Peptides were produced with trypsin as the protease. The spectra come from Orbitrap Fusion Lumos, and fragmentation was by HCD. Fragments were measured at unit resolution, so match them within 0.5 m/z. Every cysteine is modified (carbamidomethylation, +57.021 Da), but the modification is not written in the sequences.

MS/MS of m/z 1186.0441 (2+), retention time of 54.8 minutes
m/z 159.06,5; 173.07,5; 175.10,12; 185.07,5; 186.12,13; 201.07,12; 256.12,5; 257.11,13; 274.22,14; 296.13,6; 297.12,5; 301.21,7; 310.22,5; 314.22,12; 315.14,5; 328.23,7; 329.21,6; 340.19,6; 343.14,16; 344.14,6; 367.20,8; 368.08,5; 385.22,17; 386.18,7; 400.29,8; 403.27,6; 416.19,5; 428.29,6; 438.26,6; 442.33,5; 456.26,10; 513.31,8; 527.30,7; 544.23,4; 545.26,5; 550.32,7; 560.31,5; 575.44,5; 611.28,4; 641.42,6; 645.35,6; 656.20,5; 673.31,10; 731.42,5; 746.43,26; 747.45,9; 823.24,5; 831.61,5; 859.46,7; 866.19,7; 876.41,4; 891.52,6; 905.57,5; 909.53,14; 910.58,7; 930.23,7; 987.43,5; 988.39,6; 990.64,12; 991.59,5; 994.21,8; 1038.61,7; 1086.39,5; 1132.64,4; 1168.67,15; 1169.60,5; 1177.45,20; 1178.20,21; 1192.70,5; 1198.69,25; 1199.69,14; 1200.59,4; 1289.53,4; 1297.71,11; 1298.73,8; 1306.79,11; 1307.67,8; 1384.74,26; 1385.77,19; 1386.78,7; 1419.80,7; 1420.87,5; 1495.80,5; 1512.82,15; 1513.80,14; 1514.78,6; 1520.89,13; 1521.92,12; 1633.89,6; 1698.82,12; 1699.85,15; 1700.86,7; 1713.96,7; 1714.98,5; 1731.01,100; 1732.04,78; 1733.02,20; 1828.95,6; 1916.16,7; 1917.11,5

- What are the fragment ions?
  175.10 is y1 | 274.22 is y2 | 403.27 is y3 | 550.32 is y4 | 746.43 is y6 | 909.53 is y7 | 1038.61 is y8 | 1198.69 is y9 | 1297.71 is y10 | 1384.74 is y11 | 1512.82 is y12 | 1698.82 is y13 | 186.12 is b2 | 301.21 is b3 | 544.23 is b5 | 673.31 is b6 | 859.46 is b7 | 987.43 is b8 | 256.12 is y2-18 | 257.11 is y2-17 | 385.22 is y3-18 | 891.52 is y7-18 | 1495.80 is y12-17 | 527.30 is b5-17 | 656.20 is b6-17 | 645.35 is a6 | 159.06 is immonium W | 747.45 is y6 13C | 910.58 is y7 13C | 1199.69 is y9 13C | 1298.73 is y10 13C | 1385.77 is y11 13C | 1513.80 is y12 13C | 1699.85 is y13 13C

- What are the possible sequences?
  KGDNEEWQSVCEYPVFEVR (99%)

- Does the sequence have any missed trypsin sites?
  The missed-cleavage count is 1, with no cut after K1.

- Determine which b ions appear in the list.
  b2, b3, b5, b6, b7 and b8.